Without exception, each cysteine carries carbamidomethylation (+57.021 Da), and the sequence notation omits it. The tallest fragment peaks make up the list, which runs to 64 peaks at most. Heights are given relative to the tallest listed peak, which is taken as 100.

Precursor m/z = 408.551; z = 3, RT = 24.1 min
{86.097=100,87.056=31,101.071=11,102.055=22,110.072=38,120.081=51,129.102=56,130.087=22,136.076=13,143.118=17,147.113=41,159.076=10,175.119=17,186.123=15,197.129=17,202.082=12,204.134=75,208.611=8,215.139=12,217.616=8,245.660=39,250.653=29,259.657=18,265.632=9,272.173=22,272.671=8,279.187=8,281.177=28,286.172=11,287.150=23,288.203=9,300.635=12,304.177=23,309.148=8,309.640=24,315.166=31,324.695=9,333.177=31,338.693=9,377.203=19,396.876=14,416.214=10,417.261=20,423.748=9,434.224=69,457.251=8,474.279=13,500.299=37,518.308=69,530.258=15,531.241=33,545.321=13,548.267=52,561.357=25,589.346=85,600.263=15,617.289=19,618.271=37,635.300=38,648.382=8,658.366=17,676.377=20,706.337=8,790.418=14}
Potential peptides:
1) FRLTASNTEGK: 99%
PTMs: none
Chemical formula: C52H86N16O18
Share of listed intensity explained: 78%
Backbone bonds with an ion: 9 of 10
Protein's organism: Homo sapiens
Measured neutral mass: 1222.631 Da
Order not fixed by the main ion series: F1-R2
Peaks accounted for:
86.097	imm. L/I
87.056	imm. N
102.055	imm. E
120.081	imm. F
129.102	y1-18
130.087	y1-17
147.113	y1
159.076	internal-AS
186.123	y2-18
197.129	internal-LT-18
202.082	internal-SN
204.134	y2
208.611	y4-18^2
215.139	internal-LT
217.616	y4^2
250.653	b4-18^2
259.657	b4^2
265.632	y5-18^2
287.150	b2-17
304.177	b2
309.148	y6-18^2
309.640	y6-17^2
315.166	y3-18
333.177	y3
338.693	b6^2
416.214	y4-18
417.261	b3
434.224	y4
500.299	b4-18
518.308	b4
530.258	y5-18
531.241	y5-17
548.267	y5
589.346	b5
617.289	y6-18
618.271	y6-17
635.300	y6
648.382	a6
658.366	b6-18
676.377	b6
706.337	y7
790.418	b7

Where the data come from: The sample material stems from Homo sapiens. Conditions of this sample: strain: U2OS; extract: His10-SUMO-2 conjugate purification (denaturing). enzyme=trypsin. Note that fragmentation was by HCD.